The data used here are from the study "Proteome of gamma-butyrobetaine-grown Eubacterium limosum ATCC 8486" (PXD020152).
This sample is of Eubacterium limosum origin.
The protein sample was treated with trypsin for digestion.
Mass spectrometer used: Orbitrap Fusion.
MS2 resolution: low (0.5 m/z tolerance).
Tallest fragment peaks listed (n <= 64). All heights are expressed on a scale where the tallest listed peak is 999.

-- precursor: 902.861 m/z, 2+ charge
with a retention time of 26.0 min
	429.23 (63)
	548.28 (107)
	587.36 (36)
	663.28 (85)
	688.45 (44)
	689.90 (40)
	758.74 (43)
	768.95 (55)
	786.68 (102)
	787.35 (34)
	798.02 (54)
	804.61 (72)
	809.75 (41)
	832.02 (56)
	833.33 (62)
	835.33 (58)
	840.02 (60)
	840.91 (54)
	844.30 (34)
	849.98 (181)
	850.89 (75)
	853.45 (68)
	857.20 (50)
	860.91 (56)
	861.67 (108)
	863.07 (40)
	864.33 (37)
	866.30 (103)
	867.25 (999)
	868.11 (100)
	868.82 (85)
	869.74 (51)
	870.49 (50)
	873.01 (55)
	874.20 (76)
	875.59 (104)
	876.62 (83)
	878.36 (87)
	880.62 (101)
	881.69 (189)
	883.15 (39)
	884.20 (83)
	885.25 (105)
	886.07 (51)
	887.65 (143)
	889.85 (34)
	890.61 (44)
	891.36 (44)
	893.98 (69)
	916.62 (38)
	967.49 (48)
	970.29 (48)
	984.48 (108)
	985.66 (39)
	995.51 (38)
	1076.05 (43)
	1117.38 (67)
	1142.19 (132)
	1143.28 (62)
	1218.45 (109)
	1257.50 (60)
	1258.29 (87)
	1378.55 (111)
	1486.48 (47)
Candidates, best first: {"TMGHC[Carbamidomethyl]TFC[Carbamidomethyl]FN[Deamidated]GGDTAK": "98%"}
Molecular formula: C74H109N21O26S3 | Share of listed intensity explained: 17% | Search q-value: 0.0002 | Source protein: PTS glucitol/sorbitol transporter subunit IIA (B2M23_04060, A0A0U2MC79) | Protein's organism: Eubacterium limosum | Neutral mass: 1803.707 Da | Order taken from the database: T1-M2, G3-H4, C8-F9, G11-D13, T14-K16
Interpreted peaks: y6+ at 548.28, y7+ at 663.28, y12++ at 689.90, y14++ at 786.68, b7+ at 835.33, p-H2O++ at 893.98, y9+ at 970.29, y10+ at 1117.38, y11+ at 1218.45, b10+ at 1257.50, y12+ at 1378.55, b13+ at 1486.48